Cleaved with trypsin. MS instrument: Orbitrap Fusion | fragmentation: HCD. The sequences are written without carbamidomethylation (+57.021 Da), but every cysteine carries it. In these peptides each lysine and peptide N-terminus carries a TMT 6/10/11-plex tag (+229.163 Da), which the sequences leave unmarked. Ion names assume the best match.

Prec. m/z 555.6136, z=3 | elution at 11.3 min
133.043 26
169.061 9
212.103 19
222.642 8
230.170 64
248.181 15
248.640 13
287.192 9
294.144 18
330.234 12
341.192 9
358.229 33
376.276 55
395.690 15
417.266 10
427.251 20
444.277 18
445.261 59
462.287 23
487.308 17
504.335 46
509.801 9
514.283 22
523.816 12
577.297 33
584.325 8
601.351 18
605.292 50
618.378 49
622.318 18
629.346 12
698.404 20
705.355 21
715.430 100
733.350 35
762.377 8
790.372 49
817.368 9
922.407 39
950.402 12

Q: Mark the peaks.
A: 376.276: y1, 504.335: y2, 618.378: y3, 715.430: y4, 287.192: b1, 358.229: b2, 445.261: b3, 605.292: b4, 733.350: b5, 790.372: b6, 950.402: b7, 487.308: y2-NH3, 601.351: y3-NH3, 698.404: y4-NH3, 427.251: b3-H2O, 330.234: a2, 417.266: a3, 577.297: a4, 705.355: a5, 762.377: a6, 922.407: a7, 212.103: internal-PN, 133.043: immonium C(cam), 230.170: intact tag

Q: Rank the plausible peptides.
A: GASCQGCPNQK [0.99]

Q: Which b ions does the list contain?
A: b1, b2, b3, b4, b5, b6 and b7.